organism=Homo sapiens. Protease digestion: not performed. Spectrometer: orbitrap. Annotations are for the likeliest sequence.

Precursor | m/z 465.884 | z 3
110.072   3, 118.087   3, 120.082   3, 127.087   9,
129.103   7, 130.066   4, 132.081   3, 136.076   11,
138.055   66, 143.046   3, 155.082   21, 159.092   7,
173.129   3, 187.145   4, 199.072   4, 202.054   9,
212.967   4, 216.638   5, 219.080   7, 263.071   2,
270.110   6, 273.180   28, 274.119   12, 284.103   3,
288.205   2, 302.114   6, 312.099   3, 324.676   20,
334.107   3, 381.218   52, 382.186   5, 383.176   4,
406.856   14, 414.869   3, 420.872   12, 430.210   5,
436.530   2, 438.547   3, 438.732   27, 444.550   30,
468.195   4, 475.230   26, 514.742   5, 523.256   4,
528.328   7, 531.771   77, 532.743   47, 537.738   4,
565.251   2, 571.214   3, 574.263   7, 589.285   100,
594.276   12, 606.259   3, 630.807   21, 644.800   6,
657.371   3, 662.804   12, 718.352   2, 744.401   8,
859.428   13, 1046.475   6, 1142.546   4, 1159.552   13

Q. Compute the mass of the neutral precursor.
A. 1394.630 Da, calculated as (m/z − 1.00728) × 3.

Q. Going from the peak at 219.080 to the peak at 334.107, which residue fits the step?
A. The match is aspartate (D): gap 115.027, residue mass 115.027.

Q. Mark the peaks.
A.
m/z 155.08: b2-64
m/z 159.09: immonium W
m/z 219.08: b2
m/z 263.07: int(M[+15.9949]D)
m/z 270.11: b3-64
m/z 273.18: y4^2
m/z 274.12: int(DW-28)
m/z 288.21: y2
m/z 302.11: int(DW)
m/z 334.11: b3
m/z 381.22: y6^2
m/z 438.73: y7^2
m/z 444.55: parent-64^3
m/z 523.26: y8-17^2
m/z 528.33: y4-17
m/z 531.77: y8^2
m/z 571.21: b5-64
m/z 589.29: y9^2
m/z 630.81: y10-64^2
m/z 657.37: y5-17
m/z 662.80: y10^2
m/z 744.40: y6-17
m/z 859.43: y7-17
m/z 1159.55: y9-18

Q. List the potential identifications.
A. AM[+15.9949]DWDSETRRL
Probability: 0.99

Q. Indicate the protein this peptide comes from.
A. Ubiquitin carboxyl-terminal hydrolase 4 (USP4, Q13107), residues 739 to 749.

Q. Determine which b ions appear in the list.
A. b2 and b3.